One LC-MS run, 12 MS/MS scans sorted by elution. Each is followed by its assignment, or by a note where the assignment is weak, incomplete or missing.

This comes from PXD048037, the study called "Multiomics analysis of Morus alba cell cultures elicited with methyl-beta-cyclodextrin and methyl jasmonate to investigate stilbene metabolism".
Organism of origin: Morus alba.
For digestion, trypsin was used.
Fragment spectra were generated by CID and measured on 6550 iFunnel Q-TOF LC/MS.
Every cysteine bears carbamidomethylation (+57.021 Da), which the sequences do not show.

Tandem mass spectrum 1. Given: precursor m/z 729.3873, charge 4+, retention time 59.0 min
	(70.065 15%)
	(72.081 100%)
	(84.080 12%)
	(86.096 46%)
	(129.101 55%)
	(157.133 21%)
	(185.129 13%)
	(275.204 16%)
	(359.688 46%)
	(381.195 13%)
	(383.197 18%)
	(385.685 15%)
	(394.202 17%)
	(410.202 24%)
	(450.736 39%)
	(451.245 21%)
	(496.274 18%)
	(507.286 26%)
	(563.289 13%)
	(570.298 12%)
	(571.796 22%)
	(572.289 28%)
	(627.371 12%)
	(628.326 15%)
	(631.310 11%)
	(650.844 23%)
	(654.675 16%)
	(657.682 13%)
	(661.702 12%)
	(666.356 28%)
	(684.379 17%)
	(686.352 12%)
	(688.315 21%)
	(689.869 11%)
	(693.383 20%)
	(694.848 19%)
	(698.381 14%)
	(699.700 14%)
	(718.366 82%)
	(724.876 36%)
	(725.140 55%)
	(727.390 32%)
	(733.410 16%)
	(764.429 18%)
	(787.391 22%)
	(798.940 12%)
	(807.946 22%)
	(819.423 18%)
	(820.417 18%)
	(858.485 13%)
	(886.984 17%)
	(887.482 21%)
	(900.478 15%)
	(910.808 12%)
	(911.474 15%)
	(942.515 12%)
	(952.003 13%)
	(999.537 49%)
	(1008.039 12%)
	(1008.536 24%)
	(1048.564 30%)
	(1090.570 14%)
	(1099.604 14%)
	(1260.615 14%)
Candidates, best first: {"ALNDHHVLLEGTLLKPNMVTPGSDSKK": 0.90}
Explained intensity: 71%; Residues whose order the peaks leave open: A1-L2, N3-H6, L13-K15, P16-M18, P21-S25
Peak labels: 275.204 (y2); 718.366 (y7); 359.688 (y7++); 819.423 (y8); 1260.615 (y12); 807.946 (y15++); 858.485 (y16++); 886.984 (y17++); 1008.039 (y19++); 910.808 (y25+++); 185.129 (b2); 688.315 (b6); 787.391 (b7); 394.202 (b7++); 900.478 (b8); 450.736 (b8++); 507.286 (b9++); 571.796 (b10++); 650.844 (b12++); 666.356 (b18+++); 1048.564 (b19++); 129.101 (y1-H2O); 686.352 (y13-NH3++); 798.940 (y15-H2O++); 942.515 (y18-H2O++); 999.537 (y19-NH3++); 385.685 (b7-NH3++); 563.289 (b10-NH3++); 698.381 (b13-H2O++); 1090.570 (b20-NH3++); 157.133 (a2); 724.876 (p-H2O++++); 725.140 (p-NH3++++); 70.065 (Imm-P); 72.081 (Imm-V); 84.080 (Imm-K-NH3); 86.096 (Imm-L/I); 887.482 (y17++ 13C); 1008.536 (y19++ 13C)

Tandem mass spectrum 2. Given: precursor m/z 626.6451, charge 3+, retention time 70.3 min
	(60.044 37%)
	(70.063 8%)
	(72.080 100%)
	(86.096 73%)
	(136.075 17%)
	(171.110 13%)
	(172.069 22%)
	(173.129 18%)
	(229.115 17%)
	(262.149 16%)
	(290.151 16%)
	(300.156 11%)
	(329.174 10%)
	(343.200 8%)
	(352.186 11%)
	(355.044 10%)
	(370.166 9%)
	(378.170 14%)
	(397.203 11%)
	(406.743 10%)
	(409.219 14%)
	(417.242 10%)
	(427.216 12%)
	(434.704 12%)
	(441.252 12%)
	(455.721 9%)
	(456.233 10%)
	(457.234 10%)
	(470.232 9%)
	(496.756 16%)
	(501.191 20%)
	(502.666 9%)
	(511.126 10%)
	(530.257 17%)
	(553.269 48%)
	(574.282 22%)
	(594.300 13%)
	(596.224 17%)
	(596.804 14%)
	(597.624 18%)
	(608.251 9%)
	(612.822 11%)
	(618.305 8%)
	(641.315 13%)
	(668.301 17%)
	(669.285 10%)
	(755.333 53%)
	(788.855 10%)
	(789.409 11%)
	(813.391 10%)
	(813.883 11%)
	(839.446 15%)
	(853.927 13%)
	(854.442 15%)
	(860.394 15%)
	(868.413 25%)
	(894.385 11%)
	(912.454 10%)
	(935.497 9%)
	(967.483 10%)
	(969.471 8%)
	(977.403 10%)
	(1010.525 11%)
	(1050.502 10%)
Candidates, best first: {"GNPTVEVDVVLSDGSFSR": 0.99}
Explained intensity: 50%; Residues whose order the peaks leave open: G1-N2, P3-T4, V5-V9, G14-S15, S17-R18
Peak labels: 262.149 (y2); 409.219 (y3); 553.269 (y5); 668.301 (y6); 755.333 (y7); 378.170 (y7++); 868.413 (y8); 434.704 (y8++); 967.483 (y9); 853.927 (y16++); 172.069 (b2); 370.166 (b4); 1010.525 (b10); 229.115 (int VE); 427.216 (int PTVE); 641.315 (int PTVEVD); 60.044 (Imm-S); 70.063 (Imm-P); 72.080 (Imm-V); 86.096 (Imm-L/I)

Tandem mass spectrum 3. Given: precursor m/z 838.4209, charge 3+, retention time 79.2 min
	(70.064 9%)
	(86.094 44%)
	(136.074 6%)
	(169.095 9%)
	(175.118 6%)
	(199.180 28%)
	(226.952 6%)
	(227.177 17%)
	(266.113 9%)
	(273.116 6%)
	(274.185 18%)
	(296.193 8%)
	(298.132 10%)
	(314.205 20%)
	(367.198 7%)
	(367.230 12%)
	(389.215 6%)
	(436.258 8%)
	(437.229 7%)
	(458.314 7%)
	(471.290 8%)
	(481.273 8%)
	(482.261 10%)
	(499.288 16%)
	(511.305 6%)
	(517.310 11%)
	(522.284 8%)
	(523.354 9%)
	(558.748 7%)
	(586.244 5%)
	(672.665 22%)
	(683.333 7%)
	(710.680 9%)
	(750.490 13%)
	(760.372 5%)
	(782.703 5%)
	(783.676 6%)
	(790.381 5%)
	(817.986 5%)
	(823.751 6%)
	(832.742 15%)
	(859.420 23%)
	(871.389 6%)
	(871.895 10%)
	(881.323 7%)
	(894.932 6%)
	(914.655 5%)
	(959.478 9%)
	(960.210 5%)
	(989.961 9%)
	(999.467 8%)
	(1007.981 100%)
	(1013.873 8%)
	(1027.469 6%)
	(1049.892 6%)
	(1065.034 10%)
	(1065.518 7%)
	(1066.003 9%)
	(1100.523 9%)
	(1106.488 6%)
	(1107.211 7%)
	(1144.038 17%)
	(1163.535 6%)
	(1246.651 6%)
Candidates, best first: {"ILSANPEAPLNIECLMDDKDVR": 0.90}
Explained intensity: 50%; Residues whose order the peaks leave open: A4-N5, P6-E7, P9-D18
Peak labels: 175.118 (y1); 274.185 (y2); 389.215 (y3); 517.310 (y4); 859.420 (y14++); 894.932 (y15++); 1007.981 (y17++); 1100.523 (y19++); 1144.038 (y20++); 227.177 (b2); 314.205 (b3); 499.288 (b5); 999.467 (y17-NH3++); 296.193 (b3-H2O); 367.230 (b4-H2O); 481.273 (b5-H2O); 482.261 (b5-NH3); 199.180 (a2); 471.290 (a5); 832.742 (p-NH3+++); 70.064 (Imm-P)

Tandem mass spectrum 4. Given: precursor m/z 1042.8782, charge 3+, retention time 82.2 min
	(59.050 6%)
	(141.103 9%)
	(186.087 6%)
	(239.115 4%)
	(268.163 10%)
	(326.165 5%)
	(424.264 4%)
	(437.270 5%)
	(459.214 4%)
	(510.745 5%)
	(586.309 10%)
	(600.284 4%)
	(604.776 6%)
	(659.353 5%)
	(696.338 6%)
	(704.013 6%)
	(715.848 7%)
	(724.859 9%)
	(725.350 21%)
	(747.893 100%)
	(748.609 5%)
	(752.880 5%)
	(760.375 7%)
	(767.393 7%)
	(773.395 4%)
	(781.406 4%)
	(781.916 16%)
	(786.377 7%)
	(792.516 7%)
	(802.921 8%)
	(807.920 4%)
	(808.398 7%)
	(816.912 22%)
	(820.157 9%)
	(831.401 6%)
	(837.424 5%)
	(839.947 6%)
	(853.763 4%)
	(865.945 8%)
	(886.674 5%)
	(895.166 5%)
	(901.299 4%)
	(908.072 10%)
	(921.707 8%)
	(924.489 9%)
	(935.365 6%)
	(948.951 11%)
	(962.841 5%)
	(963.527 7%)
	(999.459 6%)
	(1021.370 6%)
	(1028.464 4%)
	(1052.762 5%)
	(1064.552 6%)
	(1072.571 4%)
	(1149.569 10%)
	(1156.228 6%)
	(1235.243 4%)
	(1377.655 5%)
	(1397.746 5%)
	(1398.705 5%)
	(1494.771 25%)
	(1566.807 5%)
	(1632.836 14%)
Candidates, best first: {"LAGDPNLHFVESPALAPPEVQIDLAEQQK": 0.90}
Explained intensity: 41%; Residues whose order the peaks leave open: L1-V10, E11-P13, P18-E19, Q21-K29
Peak labels: 1072.571 (y9); 586.309 (y10++); 1397.746 (y12); 1494.771 (y13); 747.893 (y13++); 839.947 (y15++); 1064.552 (b10); 1377.655 (b13); 724.859 (b14++); 781.406 (b15++); 1632.836 (b16); 816.912 (b16++); 715.848 (b14-H2O++); 807.920 (b16-H2O++); 808.398 (b16-NH3++)

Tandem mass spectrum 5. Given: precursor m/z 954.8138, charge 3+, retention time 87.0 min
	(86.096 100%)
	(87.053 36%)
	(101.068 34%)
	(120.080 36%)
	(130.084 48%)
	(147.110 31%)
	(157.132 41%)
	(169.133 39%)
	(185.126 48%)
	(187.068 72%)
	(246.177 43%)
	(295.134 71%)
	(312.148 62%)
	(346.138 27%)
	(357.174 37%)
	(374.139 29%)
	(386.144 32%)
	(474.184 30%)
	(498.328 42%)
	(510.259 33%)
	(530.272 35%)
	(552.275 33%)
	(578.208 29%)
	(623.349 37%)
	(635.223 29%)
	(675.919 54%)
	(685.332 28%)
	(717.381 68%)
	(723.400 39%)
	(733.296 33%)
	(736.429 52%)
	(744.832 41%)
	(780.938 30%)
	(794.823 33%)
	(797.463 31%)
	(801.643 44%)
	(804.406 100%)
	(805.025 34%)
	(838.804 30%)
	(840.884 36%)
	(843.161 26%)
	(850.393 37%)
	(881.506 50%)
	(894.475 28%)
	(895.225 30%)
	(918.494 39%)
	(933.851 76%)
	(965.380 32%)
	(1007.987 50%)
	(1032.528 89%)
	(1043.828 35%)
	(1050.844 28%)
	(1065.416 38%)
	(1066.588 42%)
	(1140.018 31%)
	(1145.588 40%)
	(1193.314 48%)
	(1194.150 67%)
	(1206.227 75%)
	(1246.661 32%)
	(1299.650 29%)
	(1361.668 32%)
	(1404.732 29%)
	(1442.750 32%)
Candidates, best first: {"IAVIENLGATEDQFDTIDLSDNEIVK": 0.90}
Explained intensity: 31%; Residues whose order the peaks leave open: I1-A2, V3-A9, T10-F14, D18-L19, D21-I24, V25-K26
Peak labels: 246.177 (y2); 717.381 (y6); 804.406 (y7); 1032.528 (y9); 1145.588 (y10); 1246.661 (y11); 1361.668 (y12); 185.126 (b2); 881.506 (b9); 623.349 (b6-NH3); 736.429 (b7-NH3); 157.132 (a2); 357.174 (int IEN); 474.184 (int TEDQ); 86.096 (Imm-L/I); 120.080 (Imm-F)

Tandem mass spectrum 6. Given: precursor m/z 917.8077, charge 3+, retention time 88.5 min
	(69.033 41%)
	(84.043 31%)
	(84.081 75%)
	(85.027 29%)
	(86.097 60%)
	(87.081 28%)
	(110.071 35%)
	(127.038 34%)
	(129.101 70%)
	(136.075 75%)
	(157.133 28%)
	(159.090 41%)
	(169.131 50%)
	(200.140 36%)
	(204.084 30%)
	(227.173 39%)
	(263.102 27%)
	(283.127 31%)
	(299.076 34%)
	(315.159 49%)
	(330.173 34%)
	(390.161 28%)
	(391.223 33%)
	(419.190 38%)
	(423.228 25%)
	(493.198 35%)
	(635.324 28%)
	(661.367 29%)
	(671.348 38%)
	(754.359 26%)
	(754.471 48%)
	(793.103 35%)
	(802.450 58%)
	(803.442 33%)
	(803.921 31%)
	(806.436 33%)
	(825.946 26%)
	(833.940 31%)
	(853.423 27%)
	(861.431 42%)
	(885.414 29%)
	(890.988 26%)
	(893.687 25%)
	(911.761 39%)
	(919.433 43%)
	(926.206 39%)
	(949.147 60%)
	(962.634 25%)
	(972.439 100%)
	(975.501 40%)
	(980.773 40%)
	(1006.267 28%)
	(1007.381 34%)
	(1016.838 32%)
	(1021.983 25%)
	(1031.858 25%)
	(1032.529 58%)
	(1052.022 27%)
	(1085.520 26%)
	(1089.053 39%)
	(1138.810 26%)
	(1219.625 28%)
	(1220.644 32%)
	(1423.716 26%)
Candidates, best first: {"AKDFNILLDDVAITHLSYSPEFSR": 0.90}
Explained intensity: 29%; Residues whose order the peaks leave open: A1-K2, D3-L7, L8-D9, V11-H15, Y18-S19, P20-R24
Peak labels: 635.324 (y5); 885.414 (y7); 972.439 (y8); 1085.520 (y9); 803.921 (y14++); 861.431 (y15++); 975.501 (y17++); 200.140 (b2); 802.450 (b7); 833.940 (b15++); 671.348 (b6-H2O); 84.081 (Imm-K-NH3); 86.097 (Imm-L/I); 110.071 (Imm-H); 136.075 (Imm-Y)

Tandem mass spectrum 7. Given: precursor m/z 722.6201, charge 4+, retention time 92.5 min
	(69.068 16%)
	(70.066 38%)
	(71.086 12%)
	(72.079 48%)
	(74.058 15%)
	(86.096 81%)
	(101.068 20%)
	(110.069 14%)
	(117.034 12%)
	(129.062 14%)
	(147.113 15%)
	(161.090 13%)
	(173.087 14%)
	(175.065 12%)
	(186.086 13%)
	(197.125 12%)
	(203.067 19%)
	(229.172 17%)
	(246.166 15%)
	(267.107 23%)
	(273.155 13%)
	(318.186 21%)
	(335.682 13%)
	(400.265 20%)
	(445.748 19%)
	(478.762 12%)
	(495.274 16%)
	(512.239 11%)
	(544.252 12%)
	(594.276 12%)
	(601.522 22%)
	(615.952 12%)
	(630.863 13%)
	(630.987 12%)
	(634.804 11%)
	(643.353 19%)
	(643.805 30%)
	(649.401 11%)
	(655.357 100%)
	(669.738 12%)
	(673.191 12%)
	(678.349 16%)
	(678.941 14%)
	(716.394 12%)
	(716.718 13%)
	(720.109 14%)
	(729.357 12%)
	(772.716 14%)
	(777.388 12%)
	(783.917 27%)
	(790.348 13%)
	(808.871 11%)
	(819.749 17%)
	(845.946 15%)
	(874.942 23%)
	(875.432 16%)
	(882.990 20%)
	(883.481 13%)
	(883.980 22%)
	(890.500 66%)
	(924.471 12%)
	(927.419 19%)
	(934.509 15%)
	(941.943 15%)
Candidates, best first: {"YCPHALVNMISNPVNSTVPIASEVFK": 0.60}
Peak labels: 147.113 (y1); 197.125 (y3++); 890.500 (y8); 445.748 (y8++); 643.805 (b11++); 634.804 (b11-H2O++); 70.066 (Imm-P); 72.079 (Imm-V); 86.096 (Imm-L/I); 110.069 (Imm-H)

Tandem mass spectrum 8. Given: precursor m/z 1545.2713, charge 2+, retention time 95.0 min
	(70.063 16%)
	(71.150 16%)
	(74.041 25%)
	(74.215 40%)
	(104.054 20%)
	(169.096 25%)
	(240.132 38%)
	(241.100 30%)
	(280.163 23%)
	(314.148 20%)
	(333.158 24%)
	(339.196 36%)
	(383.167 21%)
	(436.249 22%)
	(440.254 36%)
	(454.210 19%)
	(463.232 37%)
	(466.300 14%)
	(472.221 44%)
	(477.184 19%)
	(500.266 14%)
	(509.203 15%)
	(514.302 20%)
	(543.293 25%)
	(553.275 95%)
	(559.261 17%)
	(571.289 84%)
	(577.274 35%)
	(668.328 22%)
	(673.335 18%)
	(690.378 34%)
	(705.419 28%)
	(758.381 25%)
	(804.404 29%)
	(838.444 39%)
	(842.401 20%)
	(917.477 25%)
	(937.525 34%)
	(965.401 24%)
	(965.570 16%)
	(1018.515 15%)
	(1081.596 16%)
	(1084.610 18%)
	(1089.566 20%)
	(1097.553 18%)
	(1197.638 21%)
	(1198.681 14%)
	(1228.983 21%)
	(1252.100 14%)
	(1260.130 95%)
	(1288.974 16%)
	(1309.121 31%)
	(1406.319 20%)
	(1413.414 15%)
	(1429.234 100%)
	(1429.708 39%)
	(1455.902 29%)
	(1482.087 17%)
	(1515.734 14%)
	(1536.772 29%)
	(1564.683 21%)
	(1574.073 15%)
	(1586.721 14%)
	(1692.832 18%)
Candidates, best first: {"TMPAAVPAVVFLSGGQSEEEATLNLNAMNK": 0.90}
Explained intensity: 49%; Residues whose order the peaks leave open: T1-M2, P3-A5, P7-V9, F11-E20, N24-L25, A27-K30
Peak labels: 463.232 (y4); 577.274 (y5); 804.404 (y7); 917.477 (y8); 1018.515 (y9); 1089.566 (y10); 1260.130 (y24++); 1429.234 (y28++); 472.221 (b5); 571.289 (b6); 838.444 (b9); 937.525 (b10); 673.335 (y6-NH3); 454.210 (b5-H2O); 553.275 (b6-H2O); 543.293 (a6); 1536.772 (p-NH3++); 169.096 (int PA); 240.132 (int PAA); 514.302 (int PAVVF); 70.063 (Imm-P); 104.054 (Imm-M)

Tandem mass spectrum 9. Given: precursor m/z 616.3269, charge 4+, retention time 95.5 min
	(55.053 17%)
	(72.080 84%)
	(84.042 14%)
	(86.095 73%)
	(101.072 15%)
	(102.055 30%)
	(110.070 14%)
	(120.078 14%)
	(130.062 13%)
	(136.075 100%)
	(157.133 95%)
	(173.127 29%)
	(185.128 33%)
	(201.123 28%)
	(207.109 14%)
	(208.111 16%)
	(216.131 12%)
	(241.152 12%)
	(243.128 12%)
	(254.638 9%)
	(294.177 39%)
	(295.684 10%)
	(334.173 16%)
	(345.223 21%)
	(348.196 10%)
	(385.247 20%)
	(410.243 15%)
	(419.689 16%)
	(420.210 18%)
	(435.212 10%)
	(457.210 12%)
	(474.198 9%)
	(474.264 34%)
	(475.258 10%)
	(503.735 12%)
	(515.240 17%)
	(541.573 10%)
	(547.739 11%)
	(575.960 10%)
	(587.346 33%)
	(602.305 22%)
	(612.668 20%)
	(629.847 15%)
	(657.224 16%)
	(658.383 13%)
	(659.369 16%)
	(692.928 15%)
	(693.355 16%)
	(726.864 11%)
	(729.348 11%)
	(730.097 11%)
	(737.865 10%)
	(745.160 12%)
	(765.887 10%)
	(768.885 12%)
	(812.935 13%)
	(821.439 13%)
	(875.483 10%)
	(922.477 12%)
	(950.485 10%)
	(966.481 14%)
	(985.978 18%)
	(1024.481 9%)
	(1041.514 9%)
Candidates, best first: {"AITVFSPDGHLFQVEYALEAVR": 0.90}
Explained intensity: 58%; Residues whose order the peaks leave open: A1-I2, T3-V4, F5-S6, P7-V14, A20-R22
Peak labels: 345.223 (y3); 474.264 (y4); 587.346 (y5); 294.177 (y5++); 658.383 (y6); 821.439 (y7); 950.485 (y8); 922.477 (y16++); 693.355 (y18+++); 185.128 (b2); 385.247 (b4); 157.133 (a2); 173.127 (int TV-CO); 201.123 (int TV); 334.173 (int VFS); 72.080 (Imm-V); 86.095 (Imm-L/I); 101.072 (Imm-Q); 102.055 (Imm-E); 110.070 (Imm-H); 120.078 (Imm-F); 136.075 (Imm-Y)

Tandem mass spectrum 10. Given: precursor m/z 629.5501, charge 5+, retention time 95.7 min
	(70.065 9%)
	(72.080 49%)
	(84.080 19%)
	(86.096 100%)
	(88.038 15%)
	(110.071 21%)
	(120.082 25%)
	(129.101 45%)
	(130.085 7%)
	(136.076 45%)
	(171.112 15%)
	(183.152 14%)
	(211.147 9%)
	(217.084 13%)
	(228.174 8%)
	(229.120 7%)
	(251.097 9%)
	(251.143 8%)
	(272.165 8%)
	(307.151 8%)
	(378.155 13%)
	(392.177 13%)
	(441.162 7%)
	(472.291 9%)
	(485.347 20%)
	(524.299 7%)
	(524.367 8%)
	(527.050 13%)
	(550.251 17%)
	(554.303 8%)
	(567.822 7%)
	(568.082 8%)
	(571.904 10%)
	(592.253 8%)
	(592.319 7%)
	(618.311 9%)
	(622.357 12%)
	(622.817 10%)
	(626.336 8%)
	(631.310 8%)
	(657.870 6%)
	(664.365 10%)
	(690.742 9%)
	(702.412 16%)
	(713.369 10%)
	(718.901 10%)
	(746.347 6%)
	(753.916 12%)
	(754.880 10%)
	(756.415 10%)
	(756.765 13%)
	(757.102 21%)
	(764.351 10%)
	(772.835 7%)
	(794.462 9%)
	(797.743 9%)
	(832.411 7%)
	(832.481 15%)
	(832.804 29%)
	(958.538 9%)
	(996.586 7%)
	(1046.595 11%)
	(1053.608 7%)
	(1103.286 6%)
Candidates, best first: {"LGTDYVDLYLIHWPVALKPETSFPIKK": 0.90}
Explained intensity: 51%; Residues whose order the peaks leave open: L1-G2, D4-Y5, L8-K18, P19-F23, P24-K27
Peak labels: 485.347 (y4); 1046.595 (y9); 832.481 (y21+++); 171.112 (b2); 272.165 (b3); 550.251 (b5); 764.351 (b7); 130.085 (y1-NH3); 702.412 (y6-NH3); 631.310 (b6-H2O); 746.347 (b7-H2O); 183.152 (int PI-CO); 211.147 (int PI); 217.084 (int TD); 229.120 (int DL); 70.065 (Imm-P); 72.080 (Imm-V); 84.080 (Imm-K-NH3); 86.096 (Imm-L/I); 88.038 (Imm-D); 110.071 (Imm-H); 120.082 (Imm-F); 136.076 (Imm-Y)

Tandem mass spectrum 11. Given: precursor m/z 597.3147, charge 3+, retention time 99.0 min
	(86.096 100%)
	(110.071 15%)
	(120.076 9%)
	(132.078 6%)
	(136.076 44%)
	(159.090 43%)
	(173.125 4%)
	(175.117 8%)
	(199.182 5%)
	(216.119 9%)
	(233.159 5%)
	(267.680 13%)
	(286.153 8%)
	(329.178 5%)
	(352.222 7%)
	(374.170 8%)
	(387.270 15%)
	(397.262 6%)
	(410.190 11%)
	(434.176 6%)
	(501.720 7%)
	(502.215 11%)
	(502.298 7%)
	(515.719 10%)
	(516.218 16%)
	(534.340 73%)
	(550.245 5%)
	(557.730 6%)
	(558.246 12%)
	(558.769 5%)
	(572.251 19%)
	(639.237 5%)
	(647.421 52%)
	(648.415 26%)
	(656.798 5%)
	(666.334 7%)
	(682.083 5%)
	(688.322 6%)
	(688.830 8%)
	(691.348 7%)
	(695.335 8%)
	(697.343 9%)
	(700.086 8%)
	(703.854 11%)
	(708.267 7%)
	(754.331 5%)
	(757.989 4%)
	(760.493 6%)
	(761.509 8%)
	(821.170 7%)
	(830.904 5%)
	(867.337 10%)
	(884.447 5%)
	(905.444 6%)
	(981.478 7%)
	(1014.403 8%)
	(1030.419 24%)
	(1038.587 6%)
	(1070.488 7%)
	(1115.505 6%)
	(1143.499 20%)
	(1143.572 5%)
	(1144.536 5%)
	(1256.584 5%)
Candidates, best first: {"WGEHELDYLLFIVR": 0.90}
Explained intensity: 56%; Residues whose order the peaks leave open: W1-E5, I12-V13
Peak labels: 175.117 (y1); 387.270 (y3); 534.340 (y4); 647.421 (y5); 760.493 (y6); 1038.587 (y8); 639.237 (b5); 434.176 (b7++); 1030.419 (b8); 515.719 (b8++); 1143.499 (b9); 572.251 (b9++); 1256.584 (b10); 1115.505 (a9); 86.096 (Imm-L/I); 110.071 (Imm-H); 136.076 (Imm-Y); 159.090 (Imm-W)

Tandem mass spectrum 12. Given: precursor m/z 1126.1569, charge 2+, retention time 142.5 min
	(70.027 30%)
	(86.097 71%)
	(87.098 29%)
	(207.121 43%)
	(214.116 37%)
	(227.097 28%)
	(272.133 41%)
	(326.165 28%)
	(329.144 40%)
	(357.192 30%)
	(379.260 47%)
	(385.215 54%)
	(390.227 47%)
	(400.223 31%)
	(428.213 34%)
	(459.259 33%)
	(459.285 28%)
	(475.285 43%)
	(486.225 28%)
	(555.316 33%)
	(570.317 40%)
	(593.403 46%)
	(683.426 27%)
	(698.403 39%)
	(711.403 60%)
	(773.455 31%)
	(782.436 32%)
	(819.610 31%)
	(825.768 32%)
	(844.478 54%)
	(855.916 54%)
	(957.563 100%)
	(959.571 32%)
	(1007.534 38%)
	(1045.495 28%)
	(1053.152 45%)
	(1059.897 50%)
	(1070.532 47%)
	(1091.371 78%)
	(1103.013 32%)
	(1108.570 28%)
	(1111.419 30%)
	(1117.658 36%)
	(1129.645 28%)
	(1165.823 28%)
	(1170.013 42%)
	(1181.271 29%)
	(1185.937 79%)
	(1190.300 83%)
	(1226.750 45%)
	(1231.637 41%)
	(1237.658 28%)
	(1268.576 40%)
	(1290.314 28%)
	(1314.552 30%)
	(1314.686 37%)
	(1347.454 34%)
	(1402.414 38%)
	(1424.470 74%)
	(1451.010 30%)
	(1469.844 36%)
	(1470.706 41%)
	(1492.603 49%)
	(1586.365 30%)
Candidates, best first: {"DGVIGVGIAATAVGLIAGGIAAAVSK": 0.90}
Explained intensity: 26%; Residues whose order the peaks leave open: D1-I4, G5-I8, A10-A12, V13-L15, G18-A21, A22-K26
Peak labels: 475.285 (y5); 773.455 (y9); 844.478 (y10); 957.563 (y11); 1226.750 (y14); 1469.844 (y17); 385.215 (b4); 711.403 (b8); 782.436 (b9); 698.403 (y8-H2O); 1007.534 (b12-H2O); 1117.658 (p-NH3++); 214.116 (int GVG); 86.097 (Imm-L/I)